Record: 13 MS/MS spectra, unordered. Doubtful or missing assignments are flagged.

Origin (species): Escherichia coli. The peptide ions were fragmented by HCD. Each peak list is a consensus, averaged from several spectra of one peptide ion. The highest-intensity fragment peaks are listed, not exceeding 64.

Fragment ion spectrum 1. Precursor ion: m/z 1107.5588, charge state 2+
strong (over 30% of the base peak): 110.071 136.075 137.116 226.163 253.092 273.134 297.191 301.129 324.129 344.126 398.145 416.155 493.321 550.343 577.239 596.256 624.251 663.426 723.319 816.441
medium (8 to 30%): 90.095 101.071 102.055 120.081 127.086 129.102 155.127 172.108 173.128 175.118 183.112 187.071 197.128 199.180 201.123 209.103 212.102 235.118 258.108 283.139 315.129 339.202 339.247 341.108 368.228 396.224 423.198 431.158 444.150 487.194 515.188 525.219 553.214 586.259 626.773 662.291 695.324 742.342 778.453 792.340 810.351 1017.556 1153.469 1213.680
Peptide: HYDHAVSPMDVALDIGPGLAK[Label:13C(6)15N(2)]
Confidence in the match: 99%
Species: Escherichia coli; Residues the ladder does not order: H1-Y2, P8-D10, P17-G18
Fragment assignments: y1 = 155.127 | y2 = 226.163 | y3 = 339.247 | y5 = 493.321 | y6 = 550.343 | y7 = 663.426 | y8 = 778.453 | b2 = 301.129 | b3 = 416.155 | b4 = 553.214 | b5 = 624.251 | b6 = 723.319 | b7 = 810.351 | b10 = 1153.469 | b10^2 = 577.239 | b11^2 = 626.773 | b12^2 = 662.291 | y1-H2O = 137.116 | b3-H2O = 398.145 | b7-H2O = 792.340 | a2 = 273.134 | a4 = 525.219 | a5 = 596.256 | a6 = 695.324 | HA internal = 209.103 | GPG internal = 212.102 | DH internal = 253.092 | DHA internal = 324.129 | PGLA internal = 339.202 | PMD internal = 344.126 | DHAV internal = 423.198 | SPMD internal = 431.158 | YDHA internal = 487.194 | imm H = 110.071 | imm Y = 136.075

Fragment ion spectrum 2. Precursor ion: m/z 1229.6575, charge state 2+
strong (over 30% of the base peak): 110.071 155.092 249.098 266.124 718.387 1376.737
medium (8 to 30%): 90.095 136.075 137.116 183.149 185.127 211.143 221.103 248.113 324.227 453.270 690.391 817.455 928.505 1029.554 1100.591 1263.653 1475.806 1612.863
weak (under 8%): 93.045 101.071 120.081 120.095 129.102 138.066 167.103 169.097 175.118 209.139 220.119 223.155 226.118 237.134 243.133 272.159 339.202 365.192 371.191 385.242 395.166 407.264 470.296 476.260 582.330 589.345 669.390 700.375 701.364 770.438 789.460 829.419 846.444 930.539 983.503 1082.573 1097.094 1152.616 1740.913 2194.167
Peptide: HQPLLEQHVLYATGTTGNLISR[Label:13C(6)15N(4)]
Confidence in the match: 99%
Species: Escherichia coli; Residues the ladder does not order: H1-Q2, P3-L4, G14-T15, G17-L19
Fragment assignments: y1 = 185.127 | y2 = 272.159 | y3 = 385.242 | y6 = 669.390 | y7 = 770.438 | y9 = 928.505 | y10 = 1029.554 | y11 = 1100.591 | y12 = 1263.653 | y13 = 1376.737 | y14 = 1475.806 | y15 = 1612.863 | y16 = 1740.913 | y20^2 = 1097.094 | b2 = 266.124 | b4 = 476.260 | b5 = 589.345 | b6 = 718.387 | b7 = 846.444 | b8 = 983.503 | b9 = 1082.573 | y21-NH3^2 = 1152.616 | b2-H2O = 248.113 | b2-NH3 = 249.098 | b6-H2O = 700.375 | b6-NH3 = 701.364 | b7-NH3 = 829.419 | a6 = 690.391 | PL-CO internal = 183.149 | HV-CO internal = 209.139 | PL internal = 211.143 | QP internal = 226.118 | HV internal = 237.134 | LE internal = 243.133 | PLL internal = 324.227 | QPL internal = 339.202 | QHV internal = 365.192 | LEQ internal = 371.191 | EQH internal = 395.166 | PLLE internal = 453.270 | imm Q = 101.071 | imm H = 110.071 | imm Y = 136.075

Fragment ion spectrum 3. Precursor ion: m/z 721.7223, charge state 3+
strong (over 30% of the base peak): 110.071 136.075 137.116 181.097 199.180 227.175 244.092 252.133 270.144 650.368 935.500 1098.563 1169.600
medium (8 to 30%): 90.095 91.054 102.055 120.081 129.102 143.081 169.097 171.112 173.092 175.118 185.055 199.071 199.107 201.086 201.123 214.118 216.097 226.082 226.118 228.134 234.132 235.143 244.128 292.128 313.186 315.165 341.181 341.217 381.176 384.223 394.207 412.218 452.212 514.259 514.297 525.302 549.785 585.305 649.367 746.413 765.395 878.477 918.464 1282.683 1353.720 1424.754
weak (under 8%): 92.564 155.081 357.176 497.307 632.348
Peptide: IINEPTAAALAYGLDK[Label:13C(6)15N(2)]GTGNR[Label:13C(6)15N(4)]
Confidence in the match: 99%
Species: Escherichia coli; Residues the ladder does not order: E4-A7, G17-R21
Fragment assignments: y5 = 514.259 | y6 = 650.368 | y7 = 765.395 | y8 = 878.477 | y9 = 935.500 | y10 = 1098.563 | y10^2 = 549.785 | y11 = 1169.600 | y11^2 = 585.305 | y12 = 1282.683 | y13 = 1353.720 | y14 = 1424.754 | b2 = 227.175 | b3 = 341.217 | a2 = 199.180 | AA internal = 143.081 | TA-H2O internal = 155.081 | GL internal = 171.112 | TA internal = 173.092 | PT-H2O internal = 181.097 | PT internal = 199.107 | AAA internal = 214.118 | GTG internal = 216.097 | NE-H2O internal = 226.082 | TAA-H2O internal = 226.118 | IN internal = 228.134 | NE internal = 244.092 | TAA internal = 244.128 | PTA-H2O internal = 252.133 | PTA internal = 270.144 | AYG internal = 292.128 | TAAA internal = 315.165 | PTAA internal = 341.181 | INE internal = 357.176 | PTAAA internal = 412.218 | PTAAAL internal = 525.302 | imm E = 102.055 | imm Y = 136.075

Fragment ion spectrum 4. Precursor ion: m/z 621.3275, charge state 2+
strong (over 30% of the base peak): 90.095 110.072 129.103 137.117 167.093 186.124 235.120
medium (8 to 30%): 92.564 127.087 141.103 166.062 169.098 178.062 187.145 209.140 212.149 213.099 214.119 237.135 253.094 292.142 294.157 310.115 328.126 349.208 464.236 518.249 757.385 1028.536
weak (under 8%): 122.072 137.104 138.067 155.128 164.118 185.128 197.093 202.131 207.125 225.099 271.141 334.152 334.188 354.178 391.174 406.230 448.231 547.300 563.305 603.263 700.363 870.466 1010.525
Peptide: NVGTIGHVDHGK[Label:13C(6)15N(2)]
Confidence in the match: 99%
Residues the ladder does not order: N1-V2
Fragment assignments: y1 = 155.128 | y2 = 212.149 | y3 = 349.208 | y4 = 464.236 | y5 = 563.305 | y6 = 700.363 | y7 = 757.385 | y8 = 870.466 | y10 = 1028.536 | b2 = 214.119 | b3 = 271.141 | y1-H2O = 137.117 | y10-H2O = 1010.525 | b2-NH3 = 197.093 | b4-H2O = 354.178 | a2 = 186.124 | GHV internal = 294.157 | DHG internal = 310.115 | imm H = 110.072

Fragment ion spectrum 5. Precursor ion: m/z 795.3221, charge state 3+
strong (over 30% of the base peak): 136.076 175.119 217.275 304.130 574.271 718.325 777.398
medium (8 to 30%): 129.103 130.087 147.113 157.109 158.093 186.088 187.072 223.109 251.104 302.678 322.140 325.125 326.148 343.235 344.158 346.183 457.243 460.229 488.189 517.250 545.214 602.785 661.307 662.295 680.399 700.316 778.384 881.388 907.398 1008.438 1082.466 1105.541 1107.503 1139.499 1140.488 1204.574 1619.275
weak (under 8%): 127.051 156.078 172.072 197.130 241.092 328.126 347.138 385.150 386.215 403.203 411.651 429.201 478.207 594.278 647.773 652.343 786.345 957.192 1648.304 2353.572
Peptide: GGGGGYGSGGSSYGSGGGS[Carbamidomethyl]YGSGGGGGGGR
Confidence in the match: 90%
Residues the ladder does not order: G4-G16, G18-S19
Fragment assignments: y1 = 175.119 | y4 = 346.183 | y5 = 403.203 | y6 = 460.229 | y7 = 517.250 | y8 = 574.271 | y9 = 661.307 | y10 = 718.325 | y11 = 881.388 | y13 = 1082.466 | y14 = 1139.499 | b3 = 172.072 | y1-H2O = 157.109 | y1-NH3 = 158.093 | y10-H2O = 700.316 | b7-H2O = 488.189 | SY-CO internal = 223.109 | SY internal = 251.104 | imm Y = 136.076 | y14 13C = 1140.488

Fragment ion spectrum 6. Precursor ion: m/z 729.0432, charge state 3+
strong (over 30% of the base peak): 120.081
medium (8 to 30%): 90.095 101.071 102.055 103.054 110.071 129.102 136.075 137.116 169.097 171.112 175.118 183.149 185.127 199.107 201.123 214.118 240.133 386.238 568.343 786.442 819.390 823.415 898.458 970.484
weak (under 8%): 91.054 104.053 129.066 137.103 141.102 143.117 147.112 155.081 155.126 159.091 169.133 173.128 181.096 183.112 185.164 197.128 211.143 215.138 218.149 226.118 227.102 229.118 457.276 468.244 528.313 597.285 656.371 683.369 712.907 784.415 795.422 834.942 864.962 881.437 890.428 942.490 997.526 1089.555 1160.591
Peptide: ER[Label:13C(6)15N(4)]IEGVEFFAVNTDAQALR[Label:13C(6)15N(4)]
Confidence in the match: 90%
Species: Escherichia coli; Residues the ladder does not order: E1-E7, F9-A10, A15-L18
Fragment assignments: y1 = 185.127 | y5 = 568.343 | y6 = 683.369 | y7 = 784.415 | y8 = 898.458 | y9 = 997.526 | b7 = 823.415 | b8 = 970.484 | y8-NH3 = 881.437 | a1 = 102.055 | a7 = 795.422 | a8 = 942.490 | imm Q = 101.071 | imm F = 120.081

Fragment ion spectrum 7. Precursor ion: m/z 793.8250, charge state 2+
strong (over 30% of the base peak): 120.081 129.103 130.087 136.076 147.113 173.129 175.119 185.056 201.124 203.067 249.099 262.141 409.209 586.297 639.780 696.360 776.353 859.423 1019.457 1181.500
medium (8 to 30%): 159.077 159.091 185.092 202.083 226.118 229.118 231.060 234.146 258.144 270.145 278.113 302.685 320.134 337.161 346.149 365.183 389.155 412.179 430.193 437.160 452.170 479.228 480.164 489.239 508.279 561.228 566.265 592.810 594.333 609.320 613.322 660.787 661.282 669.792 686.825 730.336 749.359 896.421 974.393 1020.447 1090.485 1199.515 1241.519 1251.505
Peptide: DDP[Dioxidation]HAC[Carbamidomethyl]YSTVFDK
Confidence in the match: 99%
Residues the ladder does not order: P3-H4
Fragment assignments: y1 = 147.113 | y2 = 262.141 | y3 = 409.209 | y4 = 508.279 | y5 = 609.320 | y6 = 696.360 | y7 = 859.423 | y8 = 1019.457 | y9 = 1090.485 | b2 = 231.060 | y1-H2O = 129.103 | y1-NH3 = 130.087 | y11-H2O^2 = 669.792 | a2 = 203.067 | imm F = 120.081 | imm Y = 136.076 | y8 13C = 1020.447

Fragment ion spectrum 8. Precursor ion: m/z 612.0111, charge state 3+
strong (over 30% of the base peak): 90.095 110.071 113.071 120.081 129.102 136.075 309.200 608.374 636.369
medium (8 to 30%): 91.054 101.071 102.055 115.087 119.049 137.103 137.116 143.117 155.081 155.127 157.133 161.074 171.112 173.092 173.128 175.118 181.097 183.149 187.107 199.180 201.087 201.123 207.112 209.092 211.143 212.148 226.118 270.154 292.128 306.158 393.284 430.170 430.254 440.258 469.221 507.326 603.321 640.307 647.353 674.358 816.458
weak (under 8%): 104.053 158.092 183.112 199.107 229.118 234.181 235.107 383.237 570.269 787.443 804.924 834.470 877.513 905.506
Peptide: R[Label:13C(6)15N(4)]IINEPTAAALAYGLDK[Label:13C(6)15N(2)]
Confidence in the match: 99%
Species: Escherichia coli; Residues the ladder does not order: R1-I3, P6-T7
Fragment assignments: y1 = 155.127 | y2 = 270.154 | y3 = 383.237 | y4 = 440.258 | y5 = 603.321 | y6 = 674.358 | y7 = 787.443 | b3 = 393.284 | b4 = 507.326 | b5 = 636.369 | b7 = 834.470 | b8 = 905.506 | y1-H2O = 137.116 | b7-H2O = 816.458 | a5 = 608.374 | a8 = 877.513 | AYG internal = 292.128 | imm E = 102.055 | imm Y = 136.075

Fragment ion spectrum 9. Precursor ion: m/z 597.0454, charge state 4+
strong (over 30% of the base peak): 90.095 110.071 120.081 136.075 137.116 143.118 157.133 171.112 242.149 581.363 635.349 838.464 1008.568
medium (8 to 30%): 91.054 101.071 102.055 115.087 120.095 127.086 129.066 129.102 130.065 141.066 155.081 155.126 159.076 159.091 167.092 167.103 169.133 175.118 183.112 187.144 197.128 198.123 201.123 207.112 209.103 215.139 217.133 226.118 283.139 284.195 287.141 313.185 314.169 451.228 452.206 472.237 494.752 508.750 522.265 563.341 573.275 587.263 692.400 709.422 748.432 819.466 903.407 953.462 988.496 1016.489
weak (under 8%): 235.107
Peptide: HR[Label:13C(6)15N(4)]GPDWSGIYASDNAILAHER[Label:13C(6)15N(4)]
Confidence in the match: 90%
Species: Escherichia coli; Residues the ladder does not order: H1-D5, W6-G8, Y10-N14, E20-R21
Fragment assignments: y2 = 314.169 | y3 = 451.228 | y3^2 = 226.118 | y4 = 522.265 | y5 = 635.349 | y6 = 748.432 | y7 = 819.466 | b5 = 573.275 | b5^2 = 287.141 | b8 = 903.407 | b8^2 = 452.206 | b9 = 1016.489 | b9^2 = 508.750 | a9 = 988.496 | imm E = 102.055 | imm H = 110.071 | imm Y = 136.075 | imm W = 159.091

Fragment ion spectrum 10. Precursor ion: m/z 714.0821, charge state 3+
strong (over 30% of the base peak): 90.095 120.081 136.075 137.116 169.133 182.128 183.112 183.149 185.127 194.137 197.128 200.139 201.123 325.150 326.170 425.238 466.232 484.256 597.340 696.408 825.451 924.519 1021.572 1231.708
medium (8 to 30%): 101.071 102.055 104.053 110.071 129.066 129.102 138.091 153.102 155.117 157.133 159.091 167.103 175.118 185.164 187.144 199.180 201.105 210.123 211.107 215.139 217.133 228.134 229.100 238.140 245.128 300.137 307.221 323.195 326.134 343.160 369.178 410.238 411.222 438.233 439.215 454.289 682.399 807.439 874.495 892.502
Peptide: QVDILGK[Label:13C(6)15N(2)]FPLPVEVIPMAR[Label:13C(6)15N(4)]
Confidence in the match: 99%
Species: Escherichia coli; Residues the ladder does not order: Q1-V2, I4-F8, P9-L10, P16-A18
Fragment assignments: y1 = 185.127 | y4 = 484.256 | y5 = 597.340 | y6 = 696.408 | y7 = 825.451 | y8 = 924.519 | y9 = 1021.572 | y11 = 1231.708 | b2 = 228.134 | b3 = 343.160 | y7-H2O = 807.439 | b2-H2O = 210.123 | b2-NH3 = 211.107 | b3-H2O = 325.150 | b3-NH3 = 326.134 | b4-H2O = 438.233 | b4-NH3 = 439.215 | b8-NH3 = 892.502 | a1 = 101.071 | a2 = 200.139 | PV-CO internal = 169.133 | GK[Label:13C(6)15N(2)] internal = 194.137 | PV internal = 197.128 | PM-CO internal = 201.105 | FP-CO internal = 217.133 | PM internal = 229.100 | FP internal = 245.128 | PMA internal = 300.137 | LGK[Label:13C(6)15N(2)] internal = 307.221 | PVE internal = 326.170 | PVEV internal = 425.238 | LGK[Label:13C(6)15N(2)]F internal = 454.289 | imm E = 102.055 | imm M = 104.053 | imm F = 120.081

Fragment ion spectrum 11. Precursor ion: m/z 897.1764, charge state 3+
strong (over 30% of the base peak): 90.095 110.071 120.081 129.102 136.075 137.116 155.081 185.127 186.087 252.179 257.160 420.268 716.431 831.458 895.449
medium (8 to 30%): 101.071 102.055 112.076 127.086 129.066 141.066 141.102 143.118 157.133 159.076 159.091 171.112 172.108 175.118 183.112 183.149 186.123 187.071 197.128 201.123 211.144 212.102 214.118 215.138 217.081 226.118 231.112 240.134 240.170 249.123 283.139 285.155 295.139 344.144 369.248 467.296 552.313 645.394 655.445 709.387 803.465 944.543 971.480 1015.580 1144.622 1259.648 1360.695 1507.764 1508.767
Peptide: AGVPGIPPNSTLVFDVELLDVK[Label:13C(6)15N(2)]PAPK[Label:13C(6)15N(2)]
Confidence in the match: 60%
Lower-ranked matches: other, probability 40%
Fragment assignments: y2 = 252.179 | y4 = 420.268 | y6 = 655.445 | b2 = 129.066 | y1-H2O = 137.116 | a2 = 101.071 | imm E = 102.055 | imm F = 120.081

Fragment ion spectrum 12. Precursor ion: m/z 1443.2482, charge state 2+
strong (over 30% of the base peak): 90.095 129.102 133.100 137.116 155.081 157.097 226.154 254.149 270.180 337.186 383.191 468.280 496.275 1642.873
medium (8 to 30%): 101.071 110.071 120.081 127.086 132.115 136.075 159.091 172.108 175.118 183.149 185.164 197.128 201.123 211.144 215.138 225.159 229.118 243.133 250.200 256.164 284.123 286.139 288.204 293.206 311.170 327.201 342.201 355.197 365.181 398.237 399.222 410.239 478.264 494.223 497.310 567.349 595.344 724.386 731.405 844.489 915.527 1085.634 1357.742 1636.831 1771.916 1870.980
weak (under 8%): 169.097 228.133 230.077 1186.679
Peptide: GVLK[Carboxy]PGVELVE[Carboxy]PTSGNTGIALAYVAAAR[Carboxy]
Confidence in the match: 30%
Lower-ranked matches: GVLK[Carboxy]PGVE[Carboxy]LVEPTSGNTGIALAYVAAAR[Carboxy], probability 30%; LNVALGDTVTFM[Oxidation]GDTQEFRAKVTSLR, probability 15%; other, probability 25%
Fragment assignments for the first candidate: b2 = 157.097 | b3 = 270.180 | a2 = 129.102 | imm Y = 136.075

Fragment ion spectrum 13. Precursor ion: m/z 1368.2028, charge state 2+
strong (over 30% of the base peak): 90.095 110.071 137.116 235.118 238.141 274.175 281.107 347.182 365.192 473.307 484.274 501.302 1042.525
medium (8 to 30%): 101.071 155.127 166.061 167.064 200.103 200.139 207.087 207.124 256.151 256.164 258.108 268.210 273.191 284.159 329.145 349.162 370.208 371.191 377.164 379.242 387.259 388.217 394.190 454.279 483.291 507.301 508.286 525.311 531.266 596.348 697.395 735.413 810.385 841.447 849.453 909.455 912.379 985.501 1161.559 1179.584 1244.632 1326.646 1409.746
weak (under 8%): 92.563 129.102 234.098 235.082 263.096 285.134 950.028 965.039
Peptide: K[Label:13C(6)15N(2)]HNLPHNSLNFVFHGGSGSTAQEIK[Label:13C(6)15N(2)]
Confidence in the match: 99%
Species: Escherichia coli; Residues the ladder does not order: K1-H2, P5-H6, S8-V12, G16-S17, G18-S19, Q22-E23
Fragment assignments: y1 = 155.127 | y2 = 268.210 | y4 = 525.311 | y5 = 596.348 | y6 = 697.395 | y8 = 841.447 | y10 = 985.501 | y11 = 1042.525 | y12 = 1179.584 | y13 = 1326.646 | b2 = 274.175 | b3 = 388.217 | b4 = 501.302 | b6 = 735.413 | b7 = 849.453 | b12 = 1409.746 | y1-H2O = 137.116 | y3-H2O = 379.242 | y4-H2O = 507.301 | y4-NH3 = 508.286 | b2-H2O = 256.164 | b3-H2O = 370.208 | b3-NH3 = 371.191 | b4-H2O = 483.291 | b4-NH3 = 484.274 | a4 = 473.307 | AQ internal = 200.103 | PH-CO internal = 207.124 | PH internal = 235.118 | QE internal = 258.108 | FH internal = 285.134 | AQE internal = 329.145 | PHN internal = 349.162 | HNL internal = 365.192 | FVFH internal = 531.266 | imm Q = 101.071 | imm H = 110.071